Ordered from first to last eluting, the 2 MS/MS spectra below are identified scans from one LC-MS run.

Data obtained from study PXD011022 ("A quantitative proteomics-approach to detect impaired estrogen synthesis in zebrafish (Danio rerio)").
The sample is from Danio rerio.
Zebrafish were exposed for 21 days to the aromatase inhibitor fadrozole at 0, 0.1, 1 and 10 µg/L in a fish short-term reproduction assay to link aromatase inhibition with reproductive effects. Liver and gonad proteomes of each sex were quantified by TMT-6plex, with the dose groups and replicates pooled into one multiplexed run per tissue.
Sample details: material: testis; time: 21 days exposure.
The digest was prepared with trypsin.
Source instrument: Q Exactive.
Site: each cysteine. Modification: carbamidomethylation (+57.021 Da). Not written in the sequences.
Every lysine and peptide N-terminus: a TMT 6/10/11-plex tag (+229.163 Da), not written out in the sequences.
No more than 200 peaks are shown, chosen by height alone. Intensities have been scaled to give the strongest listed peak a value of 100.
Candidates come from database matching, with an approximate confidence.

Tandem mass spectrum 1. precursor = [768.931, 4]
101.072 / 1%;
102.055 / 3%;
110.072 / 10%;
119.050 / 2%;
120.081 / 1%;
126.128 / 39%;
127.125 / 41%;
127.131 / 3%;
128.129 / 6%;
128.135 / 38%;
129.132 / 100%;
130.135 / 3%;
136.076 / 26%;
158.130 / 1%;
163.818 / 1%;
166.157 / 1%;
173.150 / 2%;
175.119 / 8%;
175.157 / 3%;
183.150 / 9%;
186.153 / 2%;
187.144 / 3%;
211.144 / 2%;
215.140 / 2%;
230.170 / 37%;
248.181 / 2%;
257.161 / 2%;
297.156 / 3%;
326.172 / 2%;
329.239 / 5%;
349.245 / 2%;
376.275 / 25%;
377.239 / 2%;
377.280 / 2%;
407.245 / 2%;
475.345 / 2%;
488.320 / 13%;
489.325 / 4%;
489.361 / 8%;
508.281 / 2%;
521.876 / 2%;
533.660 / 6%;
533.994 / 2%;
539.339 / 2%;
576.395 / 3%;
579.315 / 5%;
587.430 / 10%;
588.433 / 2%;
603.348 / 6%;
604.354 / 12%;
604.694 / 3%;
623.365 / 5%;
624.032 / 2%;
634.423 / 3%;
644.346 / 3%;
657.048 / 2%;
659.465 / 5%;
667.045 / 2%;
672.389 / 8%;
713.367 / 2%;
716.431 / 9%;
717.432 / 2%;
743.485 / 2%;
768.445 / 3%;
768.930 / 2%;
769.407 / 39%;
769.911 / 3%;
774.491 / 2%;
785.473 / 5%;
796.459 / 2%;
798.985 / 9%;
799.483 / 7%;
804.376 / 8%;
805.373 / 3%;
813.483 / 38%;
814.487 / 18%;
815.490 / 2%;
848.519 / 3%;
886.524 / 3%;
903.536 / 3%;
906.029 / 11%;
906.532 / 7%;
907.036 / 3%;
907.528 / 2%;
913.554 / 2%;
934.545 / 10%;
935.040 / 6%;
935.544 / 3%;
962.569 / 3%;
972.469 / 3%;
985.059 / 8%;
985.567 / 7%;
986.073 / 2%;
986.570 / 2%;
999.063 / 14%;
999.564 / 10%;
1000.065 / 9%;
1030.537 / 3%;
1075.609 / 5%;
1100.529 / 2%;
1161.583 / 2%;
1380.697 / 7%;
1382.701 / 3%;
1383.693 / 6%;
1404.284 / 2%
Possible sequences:
* KPKPEAEEVDGEYVPLDTLVR picked at isotope +1 - confident
Molecular formula: C130[13C]12H230N29[15N]3O42
Protein match: Glyoxylate reductase/hydroxypyruvate reductase (grhpra, Q504F9)
Assignments:
reporter	129.132
reporter	127.125
reporter	126.128
reporter	128.135
y7	813.483
intact tag	230.170
Imm-Y	136.076
y7 13C	814.487
b12++	999.063
y4	488.320
b10+++	604.354
b10++	906.029
b1	587.430
b11++	934.545
b12++ 13C	999.564
y6	716.431
int PL-CO	183.150
b8++	798.985
b12++ 13C2	1000.065
y1	175.119
b10++ 13C	906.532
b8++ 13C	799.483
y5	603.348
reporter	128.129
b11++ 13C	935.040
y9	1075.609
b11+++	623.365
y4 13C	489.325
b10++ 13C2	907.036
reporter	130.135
Imm-E	102.055
b9++	848.519
b11++ 13C2	935.544
int TL-CO	187.144
b5++	634.423
reporter	127.131
b10+++ 13C	604.694
y7 13C2	815.490
y6 13C	717.432
int PLD	326.172
b1 13C	588.433
y7-NH3	796.459
int TL	215.140
y7++	407.245
y2-NH3	257.161
int PL	211.144

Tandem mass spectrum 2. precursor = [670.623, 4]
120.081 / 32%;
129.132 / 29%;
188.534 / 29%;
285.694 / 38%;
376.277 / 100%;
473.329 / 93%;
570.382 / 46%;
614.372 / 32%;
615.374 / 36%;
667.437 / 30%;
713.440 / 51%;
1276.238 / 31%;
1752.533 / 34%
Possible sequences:
* GLVDVVSNIDQFVPSDPPPPK picked at isotope +1 - fairly confident
Molecular formula: C117[13C]8H198N26[15N]2O36
Protein match: Calpain small subunit 1b isoform X1 (capns1b, B3DFQ1)
Assignments:
y1	376.277
y2	473.329
b5	713.440
y3	570.382
y3++	285.694
b4 13C	615.374
Imm-F	120.081
b4	614.372
y4	667.437
reporter	129.132